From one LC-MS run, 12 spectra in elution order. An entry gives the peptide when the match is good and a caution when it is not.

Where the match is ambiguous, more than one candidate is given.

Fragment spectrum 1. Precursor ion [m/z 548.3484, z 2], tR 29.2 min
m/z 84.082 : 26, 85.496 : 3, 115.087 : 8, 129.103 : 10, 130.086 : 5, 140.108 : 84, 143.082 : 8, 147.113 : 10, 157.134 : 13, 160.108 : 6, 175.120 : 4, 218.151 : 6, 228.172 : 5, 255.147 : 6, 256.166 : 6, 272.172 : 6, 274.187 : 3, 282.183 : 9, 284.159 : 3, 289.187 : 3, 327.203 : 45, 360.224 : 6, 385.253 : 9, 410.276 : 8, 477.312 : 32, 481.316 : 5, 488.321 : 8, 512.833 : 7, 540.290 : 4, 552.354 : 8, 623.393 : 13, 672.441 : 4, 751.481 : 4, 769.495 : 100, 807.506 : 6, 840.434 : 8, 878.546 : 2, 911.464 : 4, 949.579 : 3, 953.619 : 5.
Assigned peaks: 147.11 [y1 +K], 218.15 [y2 +A], 289.19 [y3 +A], 360.22 [y4 +A], 488.32 [y5 +K], 672.44 [y6 +K[+56.0262]], 769.50 [y7 +P], 385.25 [y7^2], 953.62 [y8 +K[+56.0262]], 477.31 [y8^2], 512.83 [y9^2 +A], 143.08 [b2 +AA], 327.20 [b3 +K[+56.0262]], 807.51 [b7], 878.55 [b8 +A], 949.58 [b9 +A], 129.10 [y1-H2O], 130.09 [y1-NH3], 115.09 [a2], 228.17 [AK[+56.0262]-CO internal], 256.17 [AK[+56.0262] internal], 282.18 [K[+56.0262]P internal], 410.28 [PK[+56.0262]K internal], 481.32 [PK[+56.0262]KA internal], 552.35 [PK[+56.0262]KAA internal], 623.39 [PK[+56.0262]KAAA internal], 84.08 [K-NH3 immonium]
Top candidate: AAK[+56.0262]PK[+56.0262]KAAAK
Conf.: leaning, 80%
Alternative assignments: AAK[+56.0262]PKK[+56.0262]AAAK (doubtful, 10%)

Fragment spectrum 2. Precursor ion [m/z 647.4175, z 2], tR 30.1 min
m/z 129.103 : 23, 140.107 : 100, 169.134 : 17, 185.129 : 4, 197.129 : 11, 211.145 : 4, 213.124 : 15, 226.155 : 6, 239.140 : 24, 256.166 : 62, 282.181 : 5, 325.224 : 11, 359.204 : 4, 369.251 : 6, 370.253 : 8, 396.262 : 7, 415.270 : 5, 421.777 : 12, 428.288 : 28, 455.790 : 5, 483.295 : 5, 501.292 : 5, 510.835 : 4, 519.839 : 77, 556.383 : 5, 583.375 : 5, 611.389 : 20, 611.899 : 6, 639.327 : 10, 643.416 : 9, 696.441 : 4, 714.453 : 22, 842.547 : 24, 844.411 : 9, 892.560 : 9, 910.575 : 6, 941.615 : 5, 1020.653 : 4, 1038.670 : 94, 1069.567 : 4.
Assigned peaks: 428.29 [y3 +PK[+56.0262]K], 556.38 [y4 +K], 643.42 [y5 +S], 714.45 [y6 +A], 842.55 [y7 +K], 421.78 [y7^2], 941.62 [y8 +V], 1038.67 [y9 +P], 519.84 [y9^2], 611.90 [y10^2 +K[+56.0262]], 256.17 [b2 +AK[+56.0262]], 129.10 [y1-H2O], 696.44 [y6-H2O], 1020.65 [y9-H2O], 510.84 [y9-H2O^2], 239.14 [b2-NH3], 282.18 [b5-NH3^2], 325.22 [a3], 169.13 [PV-CO internal], 197.13 [PV internal], 226.16 [KP internal], 396.26 [PVKA internal], 415.27 [KASK internal], 483.30 [PVKAS internal], 611.39 [PVKASK internal]
Top candidate: AK[+56.0262]PVKASKPK[+56.0262]K
Conf.: fairly confident, 90%
Bonds covered: 8 of 10
Order not fixed by the main ion series: P9-K11

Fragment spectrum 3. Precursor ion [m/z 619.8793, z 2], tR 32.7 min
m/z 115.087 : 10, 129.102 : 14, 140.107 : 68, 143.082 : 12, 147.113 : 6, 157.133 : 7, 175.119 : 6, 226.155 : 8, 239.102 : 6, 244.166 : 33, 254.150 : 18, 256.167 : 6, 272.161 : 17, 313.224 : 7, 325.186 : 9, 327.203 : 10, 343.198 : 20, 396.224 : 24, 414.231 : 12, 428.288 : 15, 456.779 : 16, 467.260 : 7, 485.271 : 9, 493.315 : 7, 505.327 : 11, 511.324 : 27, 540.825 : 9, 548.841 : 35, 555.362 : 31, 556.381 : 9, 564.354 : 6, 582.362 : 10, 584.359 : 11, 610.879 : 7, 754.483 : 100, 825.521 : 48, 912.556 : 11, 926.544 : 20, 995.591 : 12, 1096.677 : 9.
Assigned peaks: 147.11 [y1 +K], 244.17 [y2 +P], 428.29 [y3 +K[+56.0262]], 556.38 [y4 +K], 754.48 [y6 +PT], 825.52 [y7 +A], 505.33 [y8^2 +K[+56.0262]], 1096.68 [y9 +S], 548.84 [y9^2], 584.36 [y10^2 +A], 143.08 [b2 +AA], 414.23 [b4 +SK[+56.0262]], 485.27 [b5 +A], 995.59 [b9], 129.10 [y1-H2O], 226.16 [y2-H2O], 396.22 [b4-H2O], 467.26 [b5-H2O], 115.09 [a2], 254.15 [SK[+56.0262]-H2O internal], 256.17 [K[+56.0262]A internal], 272.16 [SK[+56.0262] internal], 313.22 [KK[+56.0262] internal], 325.19 [ASK[+56.0262]-H2O internal], 327.20 [PTK internal], 343.20 [ASK[+56.0262] internal], 511.32 [PTKK[+56.0262] internal]
Top candidate: AASK[+56.0262]APTKK[+56.0262]PK
Conf.: fairly confident, 90%
Bonds covered: 9 of 10
Order not fixed by the main ion series: P6-T7

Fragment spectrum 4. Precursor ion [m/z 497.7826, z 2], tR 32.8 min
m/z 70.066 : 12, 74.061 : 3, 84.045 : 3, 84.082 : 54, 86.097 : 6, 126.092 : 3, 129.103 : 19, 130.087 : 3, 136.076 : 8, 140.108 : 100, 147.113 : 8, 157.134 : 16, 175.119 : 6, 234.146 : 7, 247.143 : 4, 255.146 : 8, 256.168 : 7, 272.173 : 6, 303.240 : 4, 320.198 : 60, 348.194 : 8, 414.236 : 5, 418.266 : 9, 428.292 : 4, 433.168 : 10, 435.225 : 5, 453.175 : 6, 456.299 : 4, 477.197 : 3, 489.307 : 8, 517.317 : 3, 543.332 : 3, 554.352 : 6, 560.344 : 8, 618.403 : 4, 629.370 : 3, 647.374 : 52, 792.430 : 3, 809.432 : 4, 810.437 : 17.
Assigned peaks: 147.11 [y1 +K], 234.15 [y2 +S], 418.27 [y3 +K[+56.0262]], 489.31 [y4 +A], 560.34 [y5 +A], 647.37 [y6 +S], 810.44 [y7 +Y], 348.19 [b2 +K[+56.0262]Y], 435.23 [b3 +S], 129.10 [y1-H2O], 130.09 [y1-NH3], 629.37 [y6-H2O], 792.43 [y7-H2O], 157.13 [a1], 320.20 [a2], 256.17 [AK[+56.0262] internal], 414.24 [SAAK[+56.0262] internal], 84.08 [K-NH3 immonium], 136.08 [Y immonium]
Top candidate: K[+56.0262]YSAAK[+56.0262]SK
Conf.: fairly confident, 90%
Bonds covered: 7 of 7
Order not fixed by the main ion series: none

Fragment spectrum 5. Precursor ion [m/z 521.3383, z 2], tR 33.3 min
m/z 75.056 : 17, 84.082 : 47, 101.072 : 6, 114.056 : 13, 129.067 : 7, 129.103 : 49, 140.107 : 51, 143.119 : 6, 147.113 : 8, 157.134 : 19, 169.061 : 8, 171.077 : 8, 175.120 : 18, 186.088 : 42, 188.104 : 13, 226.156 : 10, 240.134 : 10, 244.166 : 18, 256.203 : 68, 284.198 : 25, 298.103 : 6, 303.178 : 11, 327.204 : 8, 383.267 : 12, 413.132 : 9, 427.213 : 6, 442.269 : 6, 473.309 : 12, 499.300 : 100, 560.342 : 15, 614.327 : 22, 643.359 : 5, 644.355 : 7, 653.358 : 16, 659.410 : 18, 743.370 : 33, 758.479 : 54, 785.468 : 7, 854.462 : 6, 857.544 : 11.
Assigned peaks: 147.11 [y1 +K], 473.31 [y4 +PTK], 560.34 [y5 +S], 659.41 [y6 +V], 758.48 [y7 +V], 857.54 [y8 +V], 284.20 [b2 +K[+56.0262]V], 383.27 [b3 +V], 129.10 [y1-H2O], 157.13 [a1], 256.20 [a2], 327.20 [PTK internal], 84.08 [K-NH3 immonium]
Top candidate: K[+56.0262]VVVSPTKK
Conf.: fairly confident, 90%
Bonds covered: 6 of 8
Order not fixed by the main ion series: P6-K8

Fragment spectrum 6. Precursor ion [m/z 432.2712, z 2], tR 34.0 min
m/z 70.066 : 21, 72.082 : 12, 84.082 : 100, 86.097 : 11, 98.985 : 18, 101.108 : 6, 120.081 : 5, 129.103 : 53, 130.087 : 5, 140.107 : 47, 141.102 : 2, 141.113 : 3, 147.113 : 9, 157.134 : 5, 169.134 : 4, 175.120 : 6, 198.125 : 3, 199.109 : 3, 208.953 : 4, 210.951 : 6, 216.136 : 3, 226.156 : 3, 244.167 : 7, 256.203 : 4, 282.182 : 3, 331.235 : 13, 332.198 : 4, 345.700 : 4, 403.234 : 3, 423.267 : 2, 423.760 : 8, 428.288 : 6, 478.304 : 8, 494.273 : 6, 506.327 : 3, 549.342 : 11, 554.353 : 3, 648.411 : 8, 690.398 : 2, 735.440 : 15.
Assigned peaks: 147.11 [y1 +K], 331.24 [y2 +K[+56.0262]], 478.30 [y3 +F], 549.34 [y4 +A], 648.41 [y5 +V], 735.44 [y6 +S], 216.14 [b2 +KS], 129.10 [y1-H2O], 130.09 [y1-NH3], 198.13 [b2-H2O], 199.11 [b2-NH3], 101.11 [a1], 423.27 [precursor-H2O^2], 423.76 [precursor-NH3^2], 403.23 [AFK[+56.0262] internal], 72.08 [V immonium], 84.08 [K-NH3 immonium], 120.08 [F immonium]
Top candidate: KSVAFK[+56.0262]K
Conf.: fairly confident, 90%
Bonds covered: 6 of 6
Order not fixed by the main ion series: none

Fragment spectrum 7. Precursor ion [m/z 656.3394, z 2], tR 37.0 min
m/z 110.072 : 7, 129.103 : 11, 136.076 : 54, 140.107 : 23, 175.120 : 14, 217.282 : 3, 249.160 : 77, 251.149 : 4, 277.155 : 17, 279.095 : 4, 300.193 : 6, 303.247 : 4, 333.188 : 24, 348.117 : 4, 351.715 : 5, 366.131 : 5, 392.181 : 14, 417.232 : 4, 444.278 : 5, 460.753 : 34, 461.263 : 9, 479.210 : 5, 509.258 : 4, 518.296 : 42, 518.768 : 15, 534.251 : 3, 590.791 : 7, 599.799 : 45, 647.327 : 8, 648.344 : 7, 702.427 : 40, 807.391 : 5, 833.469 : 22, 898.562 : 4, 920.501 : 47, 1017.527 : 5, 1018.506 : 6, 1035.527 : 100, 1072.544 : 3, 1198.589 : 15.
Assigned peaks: 175.12 [y1 +R], 333.19 [y3 +GT], 702.43 [y6 +K[+56.0262]GK], 351.72 [y6^2], 833.47 [y7 +M], 417.23 [y7^2], 920.50 [y8 +S], 460.75 [y8^2], 1035.53 [y9 +D], 1198.59 [y10 +Y], 599.80 [y10^2], 277.16 [b2 +LY], 392.18 [b3 +D], 479.21 [b4 +S], 518.77 [b9^2], 1017.53 [y9-H2O], 509.26 [y9-H2O^2], 590.79 [y10-H2O^2], 1018.51 [b9-H2O], 249.16 [a2], 647.33 [precursor-H2O^2], 348.12 [YDS-H2O internal], 366.13 [YDS internal], 136.08 [Y immonium]
Top candidate: LYDSMK[+56.0262]GKGTR
Conf.: fairly confident, 90%
Bonds covered: 8 of 10
Order not fixed by the main ion series: K6-K8

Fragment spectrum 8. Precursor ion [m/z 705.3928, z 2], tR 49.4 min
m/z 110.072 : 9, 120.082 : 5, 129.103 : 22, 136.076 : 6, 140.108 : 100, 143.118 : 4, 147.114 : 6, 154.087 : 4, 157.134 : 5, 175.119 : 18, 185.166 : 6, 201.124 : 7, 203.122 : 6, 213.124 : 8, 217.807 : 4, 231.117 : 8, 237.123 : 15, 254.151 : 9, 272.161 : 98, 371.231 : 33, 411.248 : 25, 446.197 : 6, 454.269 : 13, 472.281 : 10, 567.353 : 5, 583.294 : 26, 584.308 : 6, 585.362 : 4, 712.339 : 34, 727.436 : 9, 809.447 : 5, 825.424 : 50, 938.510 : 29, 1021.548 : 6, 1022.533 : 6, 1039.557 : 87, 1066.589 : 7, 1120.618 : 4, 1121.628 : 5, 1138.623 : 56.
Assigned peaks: 175.12 [y1 +R], 411.25 [y3 +HV], 583.29 [y5 +GD], 712.34 [y6 +E], 825.42 [y7 +L], 938.51 [y8 +L], 1039.56 [y9 +T], 1138.62 [y10 +V], 272.16 [b2 +SK[+56.0262]], 371.23 [b3 +V], 472.28 [b4 +T], 585.36 [b5 +L], 1021.55 [y9-H2O], 1022.53 [y9-NH3], 1120.62 [y10-H2O], 254.15 [b2-H2O], 454.27 [b4-H2O], 567.35 [b5-H2O], 201.12 [VT internal], 110.07 [H immonium], 1121.63 [y10-H2O M+1]
Top candidate: SK[+56.0262]VTLLEGDHVR
Conf.: fairly confident, 90%
Bonds covered: 8 of 11
Order not fixed by the main ion series: S1-K2, G8-D9, H10-V11

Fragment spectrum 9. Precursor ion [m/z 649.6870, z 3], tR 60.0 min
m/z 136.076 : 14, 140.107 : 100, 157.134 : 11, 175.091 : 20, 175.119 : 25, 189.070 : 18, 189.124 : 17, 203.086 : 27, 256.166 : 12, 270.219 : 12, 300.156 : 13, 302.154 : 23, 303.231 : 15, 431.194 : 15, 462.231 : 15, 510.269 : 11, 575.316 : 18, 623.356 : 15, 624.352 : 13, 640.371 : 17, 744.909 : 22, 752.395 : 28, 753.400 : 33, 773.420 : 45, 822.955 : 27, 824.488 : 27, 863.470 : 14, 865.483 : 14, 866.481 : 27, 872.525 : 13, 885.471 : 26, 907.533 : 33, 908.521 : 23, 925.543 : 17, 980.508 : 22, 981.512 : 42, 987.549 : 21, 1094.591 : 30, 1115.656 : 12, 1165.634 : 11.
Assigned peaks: 175.12 [y1 +R], 462.23 [y4 +SAE], 575.32 [y5 +L], 872.53 [y7 +K[+56.0262]L], 987.55 [y8 +D], 1115.66 [y9 +K], 744.91 [y12^2 +PEF], 773.42 [y13^2 +G], 822.96 [y14^2 +V], 189.07 [b2 +MG], 302.15 [b3 +I], 431.19 [GPEF internal]
Top candidate: MGIVGPEFKDK[+56.0262]LLSAER at M+1
Conf.: fairly confident, 90%
Bonds covered: 10 of 16
Order not fixed by the main ion series: M1-G2, P6-F8, K11-L12, S14-E16

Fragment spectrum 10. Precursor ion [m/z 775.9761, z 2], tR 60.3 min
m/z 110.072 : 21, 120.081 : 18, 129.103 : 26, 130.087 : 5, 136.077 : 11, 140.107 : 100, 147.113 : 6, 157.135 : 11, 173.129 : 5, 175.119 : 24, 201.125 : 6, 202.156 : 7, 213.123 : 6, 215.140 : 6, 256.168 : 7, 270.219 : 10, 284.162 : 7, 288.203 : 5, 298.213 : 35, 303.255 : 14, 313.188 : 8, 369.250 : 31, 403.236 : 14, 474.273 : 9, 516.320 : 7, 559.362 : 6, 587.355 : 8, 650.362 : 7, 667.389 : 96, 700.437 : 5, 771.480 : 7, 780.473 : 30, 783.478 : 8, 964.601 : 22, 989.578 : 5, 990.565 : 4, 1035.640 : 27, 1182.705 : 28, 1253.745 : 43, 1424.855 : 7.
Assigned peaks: 175.12 [y1 +R], 288.20 [y2 +L], 667.39 [y6], 780.47 [y7 +L], 964.60 [y8 +K[+56.0262]], 1035.64 [y9 +A], 1182.71 [y10 +F], 1253.75 [y11 +A], 298.21 [b2 +LK[+56.0262]], 369.25 [b3 +A], 516.32 [b4 +F], 587.36 [b5 +A], 771.48 [b6 +K[+56.0262]], 650.36 [y6-NH3], 270.22 [a2], 559.36 [a5], 256.17 [K[+56.0262]A internal], 403.24 [K[+56.0262]AF internal], 474.27 [K[+56.0262]AFA internal], 120.08 [F immonium]
Top candidate: LK[+56.0262]AFAK[+56.0262]LPPNALR
Conf.: fairly confident, 90%
Bonds covered: 8 of 12
Order not fixed by the main ion series: L1-K2, P8-A11

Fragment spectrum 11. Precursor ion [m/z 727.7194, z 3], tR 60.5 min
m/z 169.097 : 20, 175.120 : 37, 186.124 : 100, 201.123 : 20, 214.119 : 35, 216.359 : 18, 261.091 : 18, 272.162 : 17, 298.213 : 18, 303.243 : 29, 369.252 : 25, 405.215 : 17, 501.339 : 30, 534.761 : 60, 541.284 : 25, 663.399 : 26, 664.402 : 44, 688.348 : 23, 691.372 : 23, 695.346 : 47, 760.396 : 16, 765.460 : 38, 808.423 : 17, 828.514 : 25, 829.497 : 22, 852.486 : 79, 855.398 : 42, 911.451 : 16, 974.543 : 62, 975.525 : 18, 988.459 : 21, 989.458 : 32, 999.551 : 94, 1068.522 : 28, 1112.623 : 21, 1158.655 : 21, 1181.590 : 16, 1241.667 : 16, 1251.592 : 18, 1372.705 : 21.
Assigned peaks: 501.34 [y4], 664.40 [y5 +Y], 765.46 [y6 +T], 852.49 [y7 +S], 999.55 [y8 +F], 1112.62 [y9 +I], 1241.67 [y10 +E], 1372.71 [y11 +M], 214.12 [b2 +NV], 695.35 [b6], 808.42 [b7 +I], 1068.52 [b9 +ME], 534.76 [b9^2], 1181.59 [b10 +I], 186.12 [a2], 201.12 [VT internal], 261.09 [ME internal], 298.21 [K[+56.0262]I internal], 405.22 [YGK[+56.0262] internal]
Top candidate: NVTKDHIMEIFSTYGK[+56.0262]IK at M+1
Conf.: leaning, 70%
Alternative assignments: NVTKDHIMEIFSTYGKIK[+56.0262] at M+1 (doubtful, 5%)

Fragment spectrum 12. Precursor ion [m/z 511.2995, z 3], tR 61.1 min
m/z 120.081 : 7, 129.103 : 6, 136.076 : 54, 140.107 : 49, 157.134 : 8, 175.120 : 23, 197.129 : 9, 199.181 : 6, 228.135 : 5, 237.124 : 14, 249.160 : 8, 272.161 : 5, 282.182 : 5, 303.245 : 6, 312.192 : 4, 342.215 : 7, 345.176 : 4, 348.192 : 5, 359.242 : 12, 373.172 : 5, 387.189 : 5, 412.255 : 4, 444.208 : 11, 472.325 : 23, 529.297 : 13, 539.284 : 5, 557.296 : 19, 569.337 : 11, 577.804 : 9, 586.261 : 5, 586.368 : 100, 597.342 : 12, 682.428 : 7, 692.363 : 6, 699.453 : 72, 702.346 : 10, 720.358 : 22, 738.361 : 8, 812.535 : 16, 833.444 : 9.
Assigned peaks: 175.12 [y1 +R], 359.24 [y2 +K[+56.0262]], 472.33 [y3 +L], 586.37 [y4 +N], 699.45 [y5 +I], 812.54 [y6 +I], 272.16 [b2 +[+56.0262]-KS], 387.19 [b3 +D], 444.21 [b4 +G], 557.30 [b5 +I], 720.36 [b6 +Y], 833.44 [b7 +I], 342.22 [y2-NH3], 569.34 [y4-NH3], 682.43 [y5-NH3], 539.28 [b5-H2O], 702.35 [b6-H2O], 157.13 [a1], 529.30 [a5], 692.36 [a6], 228.14 [IN internal], 373.17 [SDGI internal], 412.26 [NLK[+56.0262] internal], 136.08 [Y immonium]
Top candidate: [+56.0262]-KSDGIYIINLK[+56.0262]R
Conf.: tentative, 50%
Alternative assignments: K[+56.0262]SDGIYIINLK[+56.0262]R (doubtful, 35%)

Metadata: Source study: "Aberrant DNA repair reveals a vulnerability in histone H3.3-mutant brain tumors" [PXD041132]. The sample material stems from Homo sapiens. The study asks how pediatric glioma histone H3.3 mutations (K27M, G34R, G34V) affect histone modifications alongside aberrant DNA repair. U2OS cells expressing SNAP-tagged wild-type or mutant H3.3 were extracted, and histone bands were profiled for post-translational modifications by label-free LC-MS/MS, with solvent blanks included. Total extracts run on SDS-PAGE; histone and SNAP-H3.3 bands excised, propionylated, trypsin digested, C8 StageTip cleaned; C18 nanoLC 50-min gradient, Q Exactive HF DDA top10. Experimental condition: strain: U2OS; material: cells (histone gel bands from total extract). enzyme=trypsin. Instrument: Q Exactive HF; fragmentation: HCD.